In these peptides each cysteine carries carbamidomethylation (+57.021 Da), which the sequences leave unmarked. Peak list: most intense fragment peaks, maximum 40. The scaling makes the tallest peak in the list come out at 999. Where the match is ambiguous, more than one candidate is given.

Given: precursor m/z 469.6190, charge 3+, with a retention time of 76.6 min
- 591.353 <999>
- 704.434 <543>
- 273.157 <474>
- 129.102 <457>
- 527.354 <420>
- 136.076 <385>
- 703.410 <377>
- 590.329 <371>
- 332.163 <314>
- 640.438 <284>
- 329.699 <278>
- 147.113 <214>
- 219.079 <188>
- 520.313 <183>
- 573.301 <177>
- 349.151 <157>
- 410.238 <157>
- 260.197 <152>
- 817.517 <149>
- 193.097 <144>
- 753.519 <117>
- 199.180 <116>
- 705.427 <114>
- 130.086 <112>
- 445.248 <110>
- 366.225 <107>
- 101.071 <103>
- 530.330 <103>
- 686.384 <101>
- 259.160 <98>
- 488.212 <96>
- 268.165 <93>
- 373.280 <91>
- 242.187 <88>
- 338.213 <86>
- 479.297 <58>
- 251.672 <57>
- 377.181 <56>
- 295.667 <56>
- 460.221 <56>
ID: IKGYQLLAM[Oxidation]LLK - 99%
Mods: oxidation on M9; Elemental formula: C66H115N15O16S; Calculated mass: 1405.8367 Da; Mass error: -1.1 ppm; Share of listed intensity explained: 75%; Cleavages seen: 8 of 11; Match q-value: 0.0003; Protein: WD repeat and FYVE domain-containing protein 3 (Wdfy3, Q6VNB8); Protein's organism: Mus musculus; Order not shown by the fragments: I1-K2, G3-Q5
What each peak is:
- 591.353 <999> <y5>
- 704.434 <543> <y6>
- 273.157 <474> <unknown>
- 129.102 <457> <y1-18>
- 527.354 <420> <y5-64>
- 136.076 <385> <imm. Y>
- 703.410 <377> <b6>
- 590.329 <371> <b5>
- 332.163 <314> <int(LAM[Oxidation])>
- 640.438 <284> <y6-64>
- 329.699 <278> <unknown>
- 147.113 <214> <y1>
- 219.079 <188> <int(AM[Oxidation])>
- 520.313 <183> <y4>
- 573.301 <177> <b5-17>
- 349.151 <157> <int(GYQ)>
- 410.238 <157> <unknown>
- 260.197 <152> <y2>
- 817.517 <149> <y7>
- 193.097 <144> <unknown>
- 753.519 <117> <y7-64>
- 199.180 <116> <unknown>
- 705.427 <114> <unknown>
- 130.086 <112> <y1-17>
- 445.248 <110> <b4-17>
- 366.225 <107> <unknown>
- 101.071 <103> <imm. Q>
- 530.330 <103> <unknown>
- 686.384 <101> <b6-17>
- 259.160 <98> <unknown>
- 488.212 <96> <unknown>
- 268.165 <93> <unknown>
- 373.280 <91> <y3>
- 242.187 <88> <b2>
- 338.213 <86> <unknown>
- 479.297 <58> <unknown>
- 251.672 <57> <unknown>
- 377.181 <56> <unknown>
- 295.667 <56> <b5^2>
- 460.221 <56> <unknown>

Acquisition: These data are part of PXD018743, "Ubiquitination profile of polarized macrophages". The biological source of the sample is Mus musculus. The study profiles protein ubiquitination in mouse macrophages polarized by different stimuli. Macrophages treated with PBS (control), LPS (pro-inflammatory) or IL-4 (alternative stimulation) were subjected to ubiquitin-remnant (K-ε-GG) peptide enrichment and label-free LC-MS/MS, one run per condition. Recorded for this sample: material: macrophages; treatment: interleukin-4; extract: K-ε-GG ubiquitin remnant peptide enrichment. The digesting enzyme was trypsin. For these measurements the instrument was Q Exactive and fragmentation was done by HCD.